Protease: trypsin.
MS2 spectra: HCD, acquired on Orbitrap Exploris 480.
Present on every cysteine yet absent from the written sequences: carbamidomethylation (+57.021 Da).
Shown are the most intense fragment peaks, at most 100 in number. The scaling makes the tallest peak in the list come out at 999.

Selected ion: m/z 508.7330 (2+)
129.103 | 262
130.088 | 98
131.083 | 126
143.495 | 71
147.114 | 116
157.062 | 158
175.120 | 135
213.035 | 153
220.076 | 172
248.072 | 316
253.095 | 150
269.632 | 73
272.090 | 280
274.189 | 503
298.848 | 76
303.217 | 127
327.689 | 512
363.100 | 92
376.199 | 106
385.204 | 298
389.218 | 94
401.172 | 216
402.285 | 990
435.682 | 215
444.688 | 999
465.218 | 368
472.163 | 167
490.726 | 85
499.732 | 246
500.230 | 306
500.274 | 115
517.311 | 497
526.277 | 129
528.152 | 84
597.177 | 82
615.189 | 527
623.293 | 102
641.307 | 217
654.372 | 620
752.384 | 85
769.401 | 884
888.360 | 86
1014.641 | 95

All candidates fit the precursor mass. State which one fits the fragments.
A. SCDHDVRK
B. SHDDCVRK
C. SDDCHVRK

Candidate A. Matched ions (b and y): 13 for A, 6 for B and 6 for C.

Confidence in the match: very high
Labelled peaks: {"129.103": "y1-H2O+", "130.088": "y1-NH3+", "147.114": "y1+", "220.076": "a2+", "248.072": "b2+", "253.095": "internal DH", "303.217": "y2+", "327.689": "y5++", "363.100": "b3+", "376.199": "y6-H2O++", "385.204": "y6++", "402.285": "y3+", "435.682": "b7++", "465.218": "y7++", "499.732": "p-H2O++", "500.230": "p-H2O++ M+1", "517.311": "y4+", "528.152": "internal CDHD", "597.177": "b5-H2O+", "615.189": "b5+", "654.372": "y5+", "769.401": "y6+"}